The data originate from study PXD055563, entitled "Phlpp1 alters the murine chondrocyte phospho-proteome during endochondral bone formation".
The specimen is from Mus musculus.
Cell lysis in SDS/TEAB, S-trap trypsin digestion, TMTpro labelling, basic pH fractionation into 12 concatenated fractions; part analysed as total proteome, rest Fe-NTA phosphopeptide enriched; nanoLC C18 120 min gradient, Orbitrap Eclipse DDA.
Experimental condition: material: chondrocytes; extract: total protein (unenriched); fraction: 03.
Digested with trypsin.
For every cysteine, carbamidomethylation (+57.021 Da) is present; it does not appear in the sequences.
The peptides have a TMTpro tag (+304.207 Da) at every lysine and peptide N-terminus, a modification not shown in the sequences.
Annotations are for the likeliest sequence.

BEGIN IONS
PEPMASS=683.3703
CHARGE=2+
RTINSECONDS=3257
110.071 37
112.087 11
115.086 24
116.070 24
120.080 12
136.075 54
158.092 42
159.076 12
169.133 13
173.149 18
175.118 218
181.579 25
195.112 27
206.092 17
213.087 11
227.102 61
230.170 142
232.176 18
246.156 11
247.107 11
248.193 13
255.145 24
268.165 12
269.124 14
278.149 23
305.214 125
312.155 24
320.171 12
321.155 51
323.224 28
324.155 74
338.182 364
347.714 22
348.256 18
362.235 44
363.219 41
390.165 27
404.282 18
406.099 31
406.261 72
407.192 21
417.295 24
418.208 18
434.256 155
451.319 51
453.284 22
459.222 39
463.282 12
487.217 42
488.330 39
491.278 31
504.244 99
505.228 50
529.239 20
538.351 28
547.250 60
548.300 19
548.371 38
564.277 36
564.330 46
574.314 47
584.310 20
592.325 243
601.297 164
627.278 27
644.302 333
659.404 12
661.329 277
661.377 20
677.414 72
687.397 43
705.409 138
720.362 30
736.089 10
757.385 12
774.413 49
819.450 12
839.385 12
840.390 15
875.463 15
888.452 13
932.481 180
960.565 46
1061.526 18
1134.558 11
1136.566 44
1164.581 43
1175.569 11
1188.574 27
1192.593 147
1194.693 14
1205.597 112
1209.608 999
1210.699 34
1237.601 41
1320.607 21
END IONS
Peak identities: 112.087 Imm-R-NH3, 136.075 Imm-Y, 158.092 y1-NH3, 159.076 int. GT, 175.118 y1, 195.112 int. PP, 227.102 int. PE, 305.214 cleaved tag, 320.171 y2-H2O, 321.155 y2-NH3, 324.155 int. PPE, 338.182 y2, 390.165 int. PEY, 406.261 a1, 434.256 b1, 463.282 a2, 487.217 int. PPEY, 491.278 b2, 547.250 y4-NH3, 564.277 y4, 564.330 a3, 574.314 b3-H2O, 592.325 b3, 644.302 y5-NH3, 661.329 y5, 677.414 a4, 687.397 b4-H2O, 705.409 b4, 757.385 y6-NH3, 774.413 y6, 875.463 y7, 932.481 y8
Leading candidate: EGTIPPEYR
Chance of being right: 99%
Molecular formula: C55[13C]7H97N13[15N]2O19 | Theoretical neutral mass: 1364.7261 Da | Precursor error: -0.0 ppm | Share of listed intensity explained: 49% | Bonds covered: 7 of 8 | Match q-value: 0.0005 | Organism: Mus musculus | Stretches of unproven order: P6-E7